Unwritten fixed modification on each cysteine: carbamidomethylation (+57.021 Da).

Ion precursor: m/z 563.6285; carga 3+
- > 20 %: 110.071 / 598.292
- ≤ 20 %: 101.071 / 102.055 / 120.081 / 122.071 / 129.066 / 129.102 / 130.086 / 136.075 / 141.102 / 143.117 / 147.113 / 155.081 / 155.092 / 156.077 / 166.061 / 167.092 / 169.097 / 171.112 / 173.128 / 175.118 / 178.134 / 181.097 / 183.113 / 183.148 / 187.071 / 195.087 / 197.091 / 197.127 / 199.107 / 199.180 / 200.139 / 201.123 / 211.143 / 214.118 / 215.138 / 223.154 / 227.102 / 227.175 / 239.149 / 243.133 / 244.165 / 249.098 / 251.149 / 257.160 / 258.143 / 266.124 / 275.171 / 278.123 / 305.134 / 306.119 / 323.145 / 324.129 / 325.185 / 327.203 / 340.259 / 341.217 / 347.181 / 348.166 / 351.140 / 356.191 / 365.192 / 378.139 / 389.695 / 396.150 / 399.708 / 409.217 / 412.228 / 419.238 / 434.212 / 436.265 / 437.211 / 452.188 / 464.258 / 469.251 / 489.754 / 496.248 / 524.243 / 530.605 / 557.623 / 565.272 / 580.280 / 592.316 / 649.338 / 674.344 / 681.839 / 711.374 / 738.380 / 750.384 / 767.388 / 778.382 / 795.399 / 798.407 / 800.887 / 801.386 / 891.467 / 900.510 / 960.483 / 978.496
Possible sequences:
1. VNLHQGELSIEGHQK - 0.99
Mods: none
Formula: C72H117N23O24
Calculated mass: 1687.8642 Da
Intensity explained: 67%
From protein: Bm8691 (Bm8691, A0A1P6CGT9)
Protein positions: 97-111
Neutral mass: 1687.864 Da
Order not fixed by the main ion series: none
Ions assigned:
| m/z | ion |
|---|---|
| 101.071 | immonium Q |
| 102.055 | immonium E |
| 110.071 | immonium H |
| 129.102 | y1-H2O |
| 130.086 | y1-NH3 |
| 147.113 | y1 |
| 167.092 | internal GH-CO |
| 173.128 | internal LS-CO |
| 183.113 | internal LS-H2O |
| 187.071 | internal GE |
| 195.087 | internal GH |
| 197.091 | b2-NH3 |
| 201.123 | internal LS |
| 214.118 | b2 |
| 215.138 | internal EL-CO |
| 223.154 | internal LH-CO |
| 243.133 | internal EL |
| 251.149 | internal LH |
| 257.160 | y2-H2O |
| 258.143 | y2-NH3 |
| 266.124 | internal HQ |
| 275.171 | y2 |
| 306.119 | internal EGH-H2O |
| 323.145 | internal HQG |
| 324.129 | internal EGH |
| 327.203 | b3 |
| 356.191 | y6++ |
| 365.192 | internal NLH |
| 389.695 | b7++ |
| 399.708 | y7++ |
| 412.228 | y3 |
| 436.265 | a4 |
| 437.211 | internal IEGH |
| 452.188 | internal HQGE |
| 464.258 | b4 |
| 469.251 | y4 |
| 489.754 | b9++ |
| 530.605 | y14+++ |
| 557.623 | prec-H2O+++ |
| 580.280 | y5-H2O |
| 592.316 | b5 |
| 598.292 | y5 |
| 649.338 | b6 |
| 681.839 | y12++ |
| 711.374 | y6 |
| 738.380 | y13++ |
| 750.384 | a7 |
| 778.382 | b7 |
| 795.399 | y14++ |
| 798.407 | y7 |
| 891.467 | b8 |
| 960.483 | b9-H2O |
| 978.496 | b9 |

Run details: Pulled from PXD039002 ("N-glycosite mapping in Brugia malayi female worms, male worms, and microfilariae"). The sample under study is from Brugia malayi. Sample details: material: whole worms; time: adult male; treatment: PNGase F deglycosylation in 18O water; extract: total tryptic peptides (no enrichment). The peptides come from proteins digested with trypsin. Tandem mass spectra were obtained on Q Exactive.